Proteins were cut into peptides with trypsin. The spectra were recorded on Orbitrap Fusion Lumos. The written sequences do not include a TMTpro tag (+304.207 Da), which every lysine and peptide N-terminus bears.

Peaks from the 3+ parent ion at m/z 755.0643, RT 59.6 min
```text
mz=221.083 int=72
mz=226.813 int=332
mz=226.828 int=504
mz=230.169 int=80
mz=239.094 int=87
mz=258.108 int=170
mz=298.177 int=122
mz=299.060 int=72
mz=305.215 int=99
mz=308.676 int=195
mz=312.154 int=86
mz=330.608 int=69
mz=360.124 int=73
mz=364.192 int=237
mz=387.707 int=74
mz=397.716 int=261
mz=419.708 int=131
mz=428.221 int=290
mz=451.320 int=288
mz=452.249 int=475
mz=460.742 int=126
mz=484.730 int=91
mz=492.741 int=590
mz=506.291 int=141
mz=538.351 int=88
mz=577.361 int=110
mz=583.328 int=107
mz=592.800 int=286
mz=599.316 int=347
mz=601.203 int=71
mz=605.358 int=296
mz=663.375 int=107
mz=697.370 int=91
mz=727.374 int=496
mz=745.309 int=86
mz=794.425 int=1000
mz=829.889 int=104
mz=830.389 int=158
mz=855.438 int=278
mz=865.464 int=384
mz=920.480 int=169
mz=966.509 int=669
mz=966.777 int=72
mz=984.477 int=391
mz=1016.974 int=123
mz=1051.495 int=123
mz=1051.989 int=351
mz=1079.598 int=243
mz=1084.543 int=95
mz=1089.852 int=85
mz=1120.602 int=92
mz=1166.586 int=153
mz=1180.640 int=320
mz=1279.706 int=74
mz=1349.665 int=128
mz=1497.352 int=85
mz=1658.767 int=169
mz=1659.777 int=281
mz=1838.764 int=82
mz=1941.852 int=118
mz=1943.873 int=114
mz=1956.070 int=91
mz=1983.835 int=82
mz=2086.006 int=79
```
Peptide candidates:
1. M(ox)FQQEVTITAPNGLHTR, 99%
Modifications: oxidation on M1 | Mass error: -1.8 ppm | Intensity explained: 45% | Observed mass: 2262.171 Da
Interpreted peaks: y5 at 583.328, y6 at 697.370, y7 at 794.425, y7 2+ at 397.716, y8 at 865.464, y9 at 966.509, y10 at 1079.598, y11 at 1180.640, y12 at 1279.706, b1 at 452.249, b2 at 599.316, b3 at 727.374, b4 at 855.438, b5 at 984.477, b3-CH4SO at 663.375, b5-CH4SO at 920.480, b7-H2O at 1166.586, int. QE at 258.108, whole tag at 305.215